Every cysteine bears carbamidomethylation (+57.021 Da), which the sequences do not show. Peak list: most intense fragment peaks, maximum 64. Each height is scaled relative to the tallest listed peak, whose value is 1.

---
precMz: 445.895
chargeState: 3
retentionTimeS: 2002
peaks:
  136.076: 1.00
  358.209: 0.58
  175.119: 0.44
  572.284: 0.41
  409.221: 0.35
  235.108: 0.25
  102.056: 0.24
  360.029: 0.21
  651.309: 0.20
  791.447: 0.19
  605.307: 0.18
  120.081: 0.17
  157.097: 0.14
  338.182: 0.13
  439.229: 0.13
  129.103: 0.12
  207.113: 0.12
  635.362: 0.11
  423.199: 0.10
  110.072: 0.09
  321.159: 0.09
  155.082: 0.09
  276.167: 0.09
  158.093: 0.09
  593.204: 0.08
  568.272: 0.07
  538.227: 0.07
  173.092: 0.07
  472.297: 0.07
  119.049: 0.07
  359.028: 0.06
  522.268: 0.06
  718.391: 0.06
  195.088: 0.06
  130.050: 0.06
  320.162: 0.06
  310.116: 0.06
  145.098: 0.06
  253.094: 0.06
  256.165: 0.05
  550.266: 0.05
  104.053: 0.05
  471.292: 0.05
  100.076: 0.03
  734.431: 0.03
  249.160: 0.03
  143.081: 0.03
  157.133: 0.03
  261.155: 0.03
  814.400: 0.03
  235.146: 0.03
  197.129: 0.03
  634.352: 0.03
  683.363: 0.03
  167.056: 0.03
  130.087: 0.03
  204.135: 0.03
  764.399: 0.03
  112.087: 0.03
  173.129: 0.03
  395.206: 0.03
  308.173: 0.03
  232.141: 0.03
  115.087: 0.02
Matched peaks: 175.119 y1, 338.182 y2, 409.221 y3, 572.284 y4, 814.400 y6, 308.173 b3, 423.199 b4, 522.268 b5, 651.309 b6, 764.399 b7, 158.093 y1-NH3, 321.159 y2-NH3, 395.206 a4, 195.088 GH internal, 207.113 YA-CO internal, 235.108 YA internal, 253.094 HD internal, 310.116 GHD internal, 102.056 imm(E), 110.072 imm(H), 112.087 imm(R-NH3), 136.076 imm(Y)
Leading candidate: IGHDVEIYAYR
Confidence in the match: 99%
Modifications: none; Elemental formula: C61H90N16O18; Explained intensity: 53%; Bonds covered: 8 of 10
Further peaks fit a co-eluting peptide: VGVYIPGGK, charge 2, m/z 445.26; its peaks: 157.097 b2, 204.135 y2, 256.165 b3, 261.155 y3, 358.209 y4, 471.292 y5, 634.352 y6

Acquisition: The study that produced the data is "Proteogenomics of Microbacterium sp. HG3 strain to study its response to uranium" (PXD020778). Organism of origin: Microbacterium sp. The sample: strain: HG3. Protein digestion was performed with trypsin. MS instrument: Q Exactive HF.